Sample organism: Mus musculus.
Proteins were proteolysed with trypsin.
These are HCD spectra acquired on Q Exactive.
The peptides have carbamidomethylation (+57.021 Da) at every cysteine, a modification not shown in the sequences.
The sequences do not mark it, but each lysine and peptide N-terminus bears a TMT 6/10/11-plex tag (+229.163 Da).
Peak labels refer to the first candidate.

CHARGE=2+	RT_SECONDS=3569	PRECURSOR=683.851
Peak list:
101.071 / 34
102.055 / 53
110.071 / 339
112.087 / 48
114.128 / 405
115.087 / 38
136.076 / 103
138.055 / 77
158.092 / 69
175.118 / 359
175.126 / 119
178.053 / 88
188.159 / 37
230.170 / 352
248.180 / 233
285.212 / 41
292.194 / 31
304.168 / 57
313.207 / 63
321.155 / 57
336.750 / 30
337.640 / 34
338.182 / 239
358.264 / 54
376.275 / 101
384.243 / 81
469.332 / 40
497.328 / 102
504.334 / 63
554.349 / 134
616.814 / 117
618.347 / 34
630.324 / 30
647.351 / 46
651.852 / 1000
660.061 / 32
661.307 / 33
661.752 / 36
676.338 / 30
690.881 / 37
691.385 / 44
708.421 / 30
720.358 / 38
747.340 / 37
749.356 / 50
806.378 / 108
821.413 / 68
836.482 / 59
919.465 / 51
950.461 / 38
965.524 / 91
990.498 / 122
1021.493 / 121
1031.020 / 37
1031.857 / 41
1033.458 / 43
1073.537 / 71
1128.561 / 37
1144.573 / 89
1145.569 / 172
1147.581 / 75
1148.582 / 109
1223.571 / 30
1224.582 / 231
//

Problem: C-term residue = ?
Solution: Arginine [R].

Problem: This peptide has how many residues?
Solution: Length: 10 residues.

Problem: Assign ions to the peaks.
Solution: y1 at 175.118; y2 at 338.182; y6 at 749.356; y7 at 806.378; y8 at 919.465; y9 at 990.498; b4 at 618.347; y1-NH3 at 158.092; y2-NH3 at 321.155; b2-CH4SO at 384.243; b3-CH4SO at 497.328; b4-CH4SO at 554.349; b6-CH4SO at 708.421; b7-CH4SO at 836.482; b8-CH4SO at 965.524; precursor-CH4SO++ at 651.852; immonium Q at 101.071; immonium E at 102.055; immonium R-NH3 at 112.087; immonium Y at 136.076; intact tag at 230.170

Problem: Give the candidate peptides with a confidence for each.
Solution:
* M[Oxidation]ALGPGQEYR | firm, 99%

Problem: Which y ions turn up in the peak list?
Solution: y1, y2, y6, y7, y8 and y9.